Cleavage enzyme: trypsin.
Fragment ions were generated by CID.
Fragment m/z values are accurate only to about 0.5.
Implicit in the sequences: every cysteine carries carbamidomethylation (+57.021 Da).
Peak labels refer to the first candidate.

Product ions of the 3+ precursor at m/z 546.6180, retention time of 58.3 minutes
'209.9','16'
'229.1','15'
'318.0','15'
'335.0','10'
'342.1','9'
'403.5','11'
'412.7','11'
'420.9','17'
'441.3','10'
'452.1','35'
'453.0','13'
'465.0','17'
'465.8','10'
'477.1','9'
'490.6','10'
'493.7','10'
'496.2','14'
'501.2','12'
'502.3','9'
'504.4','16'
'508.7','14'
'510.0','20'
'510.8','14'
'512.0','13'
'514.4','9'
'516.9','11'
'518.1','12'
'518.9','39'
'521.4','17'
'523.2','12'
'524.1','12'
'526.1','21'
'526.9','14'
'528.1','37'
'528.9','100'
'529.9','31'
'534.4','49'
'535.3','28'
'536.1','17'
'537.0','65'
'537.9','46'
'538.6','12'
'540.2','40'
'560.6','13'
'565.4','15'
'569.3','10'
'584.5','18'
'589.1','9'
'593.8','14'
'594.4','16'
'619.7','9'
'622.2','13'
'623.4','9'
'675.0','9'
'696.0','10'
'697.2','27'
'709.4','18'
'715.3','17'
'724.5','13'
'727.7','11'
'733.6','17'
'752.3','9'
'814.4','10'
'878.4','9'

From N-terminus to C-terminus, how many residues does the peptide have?
16 amino acid residues.

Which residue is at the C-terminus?
Lysine, symbol K.

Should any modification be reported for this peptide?
Yes, oxidation on M14.

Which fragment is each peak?
452.1 y4, 565.4 y5, 622.2 y6, 709.4 y7, 412.7 y8^2, 518.9 y10^2, 569.3 y11^2, 733.6 y14^2, 501.2 b5, 715.3 b7, 814.4 b8, 508.7 b10^2, 537.0 b11^2, 593.8 b12^2, 696.0 b14^2, 528.1 b11-H2O^2, 453.0 y4 isotope

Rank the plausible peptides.
ATNTLTIVDSGIGM[+15.9949]TK, almost certain, 99%

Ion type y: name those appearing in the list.
y4, y5, y6, y7, y8, y10, y11 and y14.

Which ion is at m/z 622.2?
The ion at m/z 622.2 is y6, corresponding to the last 6 residues (GIGMTK), charge 1+.